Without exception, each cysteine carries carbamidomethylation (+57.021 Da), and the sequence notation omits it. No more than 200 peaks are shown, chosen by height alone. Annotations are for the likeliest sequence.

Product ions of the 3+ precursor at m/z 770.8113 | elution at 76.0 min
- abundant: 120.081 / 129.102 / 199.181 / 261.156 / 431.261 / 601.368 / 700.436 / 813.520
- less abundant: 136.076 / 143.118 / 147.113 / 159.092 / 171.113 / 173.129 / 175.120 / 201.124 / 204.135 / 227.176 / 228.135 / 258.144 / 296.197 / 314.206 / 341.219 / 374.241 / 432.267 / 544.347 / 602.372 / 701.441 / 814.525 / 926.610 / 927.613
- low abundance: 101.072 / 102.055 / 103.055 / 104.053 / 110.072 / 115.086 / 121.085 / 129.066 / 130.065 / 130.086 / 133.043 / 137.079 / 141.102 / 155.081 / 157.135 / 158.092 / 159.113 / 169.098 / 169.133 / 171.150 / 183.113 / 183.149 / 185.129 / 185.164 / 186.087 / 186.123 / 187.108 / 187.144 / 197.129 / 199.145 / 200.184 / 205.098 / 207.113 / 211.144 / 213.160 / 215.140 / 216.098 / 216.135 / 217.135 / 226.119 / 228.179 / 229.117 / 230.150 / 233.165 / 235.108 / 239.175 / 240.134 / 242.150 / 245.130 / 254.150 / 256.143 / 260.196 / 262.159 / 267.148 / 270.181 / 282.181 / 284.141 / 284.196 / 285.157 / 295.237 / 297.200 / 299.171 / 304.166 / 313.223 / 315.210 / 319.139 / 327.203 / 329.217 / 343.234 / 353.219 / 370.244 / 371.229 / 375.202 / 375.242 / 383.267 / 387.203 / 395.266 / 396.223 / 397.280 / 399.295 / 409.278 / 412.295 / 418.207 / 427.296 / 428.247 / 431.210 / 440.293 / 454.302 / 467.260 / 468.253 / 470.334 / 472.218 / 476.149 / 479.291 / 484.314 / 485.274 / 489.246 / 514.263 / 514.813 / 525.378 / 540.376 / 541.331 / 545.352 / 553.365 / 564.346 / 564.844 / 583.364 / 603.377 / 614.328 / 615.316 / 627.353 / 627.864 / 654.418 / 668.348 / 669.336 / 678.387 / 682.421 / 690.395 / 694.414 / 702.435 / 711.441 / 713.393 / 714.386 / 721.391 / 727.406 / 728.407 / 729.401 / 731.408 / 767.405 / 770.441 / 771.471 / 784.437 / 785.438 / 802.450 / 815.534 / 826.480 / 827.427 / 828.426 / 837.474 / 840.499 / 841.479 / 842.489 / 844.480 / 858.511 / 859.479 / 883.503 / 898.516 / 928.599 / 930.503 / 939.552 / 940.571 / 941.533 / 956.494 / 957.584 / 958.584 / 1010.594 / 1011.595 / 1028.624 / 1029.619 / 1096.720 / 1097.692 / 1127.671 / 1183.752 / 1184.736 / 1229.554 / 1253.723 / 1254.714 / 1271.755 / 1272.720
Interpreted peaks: [(147.113, "y1 +K"), (204.135, "y2 +G"), (261.156, "y3 +G"), (374.241, "y4 +I"), (431.261, "y5 +G"), (216.135, "y5²⁺"), (544.347, "y6 +L"), (601.368, "y7 +G"), (700.436, "y8 +V"), (813.520, "y9 +L"), (926.610, "y10 +I"), (1096.720, "y12 +GI"), (1183.752, "y13 +S"), (227.176, "b2 +LL"), (314.206, "b3 +S"), (427.296, "b4 +L"), (540.376, "b5 +L"), (654.418, "b6 +N"), (711.441, "b7 +G"), (858.511, "b8 +F"), (957.584, "b9 +V"), (1028.624, "b10 +A"), (129.102, "y1-H2O"), (130.086, "y1-NH3"), (186.123, "y2-H2O"), (187.108, "y2-NH3"), (583.364, "y13-H2O²⁺"), (296.197, "b3-H2O"), (409.278, "b4-H2O"), (694.414, "b7-NH3"), (840.499, "b8-H2O"), (841.479, "b8-NH3"), (1011.595, "b10-NH3"), (1253.723, "b13-H2O"), (199.181, "a2"), (399.295, "a4"), (143.118, "internal VA-CO"), (171.113, "internal VA"), (173.129, "internal LS-CO"), (183.113, "internal LS-H2O"), (185.164, "internal LV-CO"), (201.124, "internal LS"), (205.098, "internal GF"), (213.160, "internal LV"), (228.135, "internal LN"), (240.134, "internal AVS-H2O"), (258.144, "internal AVS"), (270.181, "internal VAV"), (284.196, "internal GII"), (285.157, "internal LNG"), (304.166, "internal GFV"), (319.139, "internal NGF"), (327.203, "internal VGLG"), (341.219, "internal LLN"), (371.229, "internal SGII"), (375.202, "internal GFVA"), (383.267, "internal ILVG"), (397.280, "internal GIIL"), (418.207, "internal NGFV"), (120.081, "immonium F"), (121.085, "immonium F iso1"), (200.184, "a2 iso1"), (228.179, "b2 iso1"), (262.159, "y3 iso1"), (297.200, "b3-H2O iso1"), (315.210, "b3 iso1"), (375.242, "y4 iso1"), (432.267, "y5 iso1"), (545.352, "y6 iso1"), (602.372, "y7 iso1"), (603.377, "y7 iso2"), (701.441, "y8 iso1"), (814.525, "y9 iso1"), (815.534, "y9 iso2"), (842.489, "b8-NH3 iso1"), (927.613, "y10 iso1"), (958.584, "b9 iso1"), (1029.619, "b10 iso1")]
Best hit: LLSLLNGFVAVSGIILVGLGIGGK
P(correct): 0.99
Formula: C109H188N26O28
Precursor error: +1.5 ppm
Share of listed intensity explained: 64%
Bonds covered: 21 of 23
Species: Homo sapiens

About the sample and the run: The origin of the sample is Homo sapiens. The sample: material: ejaculated spermatozoa. Proteolysis: trypsin. Ions fragmented via HCD.